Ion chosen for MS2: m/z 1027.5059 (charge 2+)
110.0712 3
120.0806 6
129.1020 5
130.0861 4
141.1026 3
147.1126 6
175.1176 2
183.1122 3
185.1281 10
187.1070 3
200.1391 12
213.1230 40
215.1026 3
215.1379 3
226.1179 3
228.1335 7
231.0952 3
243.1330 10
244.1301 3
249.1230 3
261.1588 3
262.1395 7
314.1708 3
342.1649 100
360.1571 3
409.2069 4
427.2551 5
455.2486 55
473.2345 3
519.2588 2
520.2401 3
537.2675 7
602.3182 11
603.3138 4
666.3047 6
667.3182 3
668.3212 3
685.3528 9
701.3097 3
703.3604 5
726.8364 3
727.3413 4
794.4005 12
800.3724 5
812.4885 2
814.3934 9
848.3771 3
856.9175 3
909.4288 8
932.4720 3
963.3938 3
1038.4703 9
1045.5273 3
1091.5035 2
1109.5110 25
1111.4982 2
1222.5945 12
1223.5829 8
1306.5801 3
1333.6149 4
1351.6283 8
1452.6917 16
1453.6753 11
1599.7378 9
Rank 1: (+27.99)-ALELFTEIAEDKEQFDK (confidence 90%)
Molecular formula: C92H140N20O33 | Precursor mass error: +3.9 ppm | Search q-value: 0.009 | Order not shown by the fragments: A1-L2
Fragment annotation: [(147.1126, "y1"), (262.1395, "y2"), (409.2069, "y3"), (537.2675, "y4"), (666.3047, "y5"), (794.4005, "y6"), (909.4288, "y7"), (1038.4703, "y8"), (1109.5110, "y9"), (1222.5945, "y10"), (1351.6283, "y11"), (1452.6917, "y12"), (726.8364, "y12²⁺"), (1599.7378, "y13"), (800.3724, "y13²⁺"), (856.9175, "y14²⁺"), (213.1230, "b2"), (342.1649, "b3"), (455.2486, "b4"), (602.3182, "b5"), (703.3604, "b6"), (129.1020, "y1-H2O"), (130.0861, "y1-NH3"), (244.1301, "y2-H2O"), (519.2588, "y4-H2O"), (520.2401, "y4-NH3"), (1091.5035, "y9-H2O"), (1333.6149, "y11-H2O"), (667.3182, "y11-H2O²⁺"), (685.3528, "b6-H2O"), (814.3934, "b7-H2O"), (185.1281, "a2"), (314.1708, "a3"), (427.2551, "a4"), (215.1379, "LE-CO internal"), (231.0952, "TE internal"), (243.1330, "LE internal"), (249.1230, "FT internal"), (261.1588, "LF internal"), (120.0806, "immonium F"), (727.3413, "y12²⁺+i")]

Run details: The protein sample was treated with trypsin for digestion. Which instrument and fragmentation? Q Exactive and HCD.